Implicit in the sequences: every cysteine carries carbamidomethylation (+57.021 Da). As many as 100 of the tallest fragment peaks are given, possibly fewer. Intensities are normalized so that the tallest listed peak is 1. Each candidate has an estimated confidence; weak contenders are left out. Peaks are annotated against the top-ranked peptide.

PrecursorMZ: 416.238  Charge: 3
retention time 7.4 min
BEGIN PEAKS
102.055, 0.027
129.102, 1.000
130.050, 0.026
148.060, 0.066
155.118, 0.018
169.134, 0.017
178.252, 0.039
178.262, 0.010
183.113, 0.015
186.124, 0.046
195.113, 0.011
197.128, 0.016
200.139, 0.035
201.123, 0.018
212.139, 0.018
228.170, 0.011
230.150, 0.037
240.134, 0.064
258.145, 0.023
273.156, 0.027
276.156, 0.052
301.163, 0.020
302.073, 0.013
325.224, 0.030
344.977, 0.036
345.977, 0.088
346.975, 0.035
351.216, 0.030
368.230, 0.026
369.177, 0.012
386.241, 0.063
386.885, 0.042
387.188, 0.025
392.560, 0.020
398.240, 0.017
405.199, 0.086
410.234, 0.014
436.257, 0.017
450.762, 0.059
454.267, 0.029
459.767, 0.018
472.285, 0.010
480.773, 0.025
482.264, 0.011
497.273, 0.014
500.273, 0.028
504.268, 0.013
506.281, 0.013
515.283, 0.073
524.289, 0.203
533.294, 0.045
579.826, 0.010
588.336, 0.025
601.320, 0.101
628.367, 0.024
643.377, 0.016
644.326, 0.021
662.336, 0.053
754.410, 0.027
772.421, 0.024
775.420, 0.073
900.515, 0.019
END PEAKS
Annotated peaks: 148.06 -> y1+ +E, 276.16 -> y2+ +K, 405.20 -> y3+ +E, 533.29 -> y4+ +K, 662.34 -> y5+ +E, 775.42 -> y6+ +L, 480.77 -> y8++ +GK, 524.29 -> y9++ +S, 588.34 -> y10++ +K, 392.56 -> y10+++, 200.14 -> b2+ +AK, 472.29 -> b5+ +SGK, 130.05 -> y1-H2O+, 258.15 -> y2-H2O+, 387.19 -> y3-H2O+, 515.28 -> y4-H2O+, 644.33 -> y5-H2O+, 579.83 -> y10-NH3++, 183.11 -> b2-NH3+, 410.23 -> precursor-H2O+++, 273.16 -> int KSG, 368.23 -> int KEK-H2O, 386.24 -> int KEK, 500.27 -> int LEKE, 102.06 -> imm(E)
Proposed peptide: AKSGKLEKEKE (confident)
Mods: none
Elemental formula: C53H95N15O19
Share of listed intensity explained: 35%
Cleavages seen: 9 of 10
Observed mass: 1245.692 Da
Residues the ladder does not order: G4-K5

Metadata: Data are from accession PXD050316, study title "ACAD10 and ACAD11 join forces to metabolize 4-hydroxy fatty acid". Sample origin: Homo sapiens. Proteolysis: Glu-C. Instrument: Orbitrap Fusion Lumos; fragmentation: HCD.